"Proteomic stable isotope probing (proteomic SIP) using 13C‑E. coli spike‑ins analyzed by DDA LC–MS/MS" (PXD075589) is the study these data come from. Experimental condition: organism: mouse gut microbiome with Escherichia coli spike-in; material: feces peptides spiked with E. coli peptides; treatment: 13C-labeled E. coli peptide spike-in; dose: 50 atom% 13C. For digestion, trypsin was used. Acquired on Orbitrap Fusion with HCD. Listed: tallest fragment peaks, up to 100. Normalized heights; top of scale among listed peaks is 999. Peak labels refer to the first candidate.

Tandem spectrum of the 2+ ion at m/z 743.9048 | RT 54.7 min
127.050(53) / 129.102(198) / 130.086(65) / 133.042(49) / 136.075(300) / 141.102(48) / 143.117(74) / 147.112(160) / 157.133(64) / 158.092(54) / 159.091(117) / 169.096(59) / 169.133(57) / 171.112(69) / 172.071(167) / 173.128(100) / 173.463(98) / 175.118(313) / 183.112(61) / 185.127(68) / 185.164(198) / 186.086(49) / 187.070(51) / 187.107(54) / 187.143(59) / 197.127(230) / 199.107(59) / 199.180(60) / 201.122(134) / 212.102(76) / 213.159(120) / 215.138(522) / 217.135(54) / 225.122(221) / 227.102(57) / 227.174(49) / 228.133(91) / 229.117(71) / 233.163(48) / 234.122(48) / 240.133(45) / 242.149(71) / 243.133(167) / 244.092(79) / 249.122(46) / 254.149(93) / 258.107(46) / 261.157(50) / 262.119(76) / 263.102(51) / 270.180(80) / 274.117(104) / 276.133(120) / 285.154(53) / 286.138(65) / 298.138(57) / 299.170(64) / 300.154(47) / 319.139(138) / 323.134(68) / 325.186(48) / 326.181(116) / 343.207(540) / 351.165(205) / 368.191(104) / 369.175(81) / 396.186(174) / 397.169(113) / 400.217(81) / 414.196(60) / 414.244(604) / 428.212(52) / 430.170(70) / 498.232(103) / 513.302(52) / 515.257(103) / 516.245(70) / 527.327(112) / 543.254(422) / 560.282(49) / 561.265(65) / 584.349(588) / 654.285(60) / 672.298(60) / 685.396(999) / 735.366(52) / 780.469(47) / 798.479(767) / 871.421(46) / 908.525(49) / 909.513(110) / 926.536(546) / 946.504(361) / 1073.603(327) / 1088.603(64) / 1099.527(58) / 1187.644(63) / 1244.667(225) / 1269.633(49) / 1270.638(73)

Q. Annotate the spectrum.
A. y1 = 175.118 | y3 = 343.207 | y4 = 414.244 | y5 = 527.327 | y6 = 584.349 | y7 = 685.396 | y8 = 798.479 | y9 = 926.536 | y10 = 1073.603 | y11 = 1187.644 | y12 = 1244.667 | b2 = 243.133 | b3 = 300.154 | b4 = 414.196 | b5 = 561.265 | y1-NH3 = 158.092 | y3-NH3 = 326.181 | y8-H2O = 780.469 | y9-H2O = 908.525 | y9-NH3 = 909.513 | b2-H2O = 225.122 | b4-H2O = 396.186 | b4-NH3 = 397.169 | b5-H2O = 543.254 | b6-NH3 = 672.298 | a2 = 215.138 | AP-CO internal = 141.102 | LG-CO internal = 143.117 | IA-CO internal = 157.133 | AP internal = 169.096 | LG internal = 171.112 | GN internal = 172.071 | IA internal = 185.127 | NF-CO internal = 234.122 | APA internal = 240.133 | QL internal = 242.149 | NF internal = 262.119 | FQ internal = 276.133 | LGN internal = 285.154 | GNF internal = 319.139 | QLTG internal = 400.217

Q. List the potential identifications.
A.
1. ELGNFQLTGIAPAR | 99%

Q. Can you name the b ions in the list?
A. b2, b3, b4 and b5.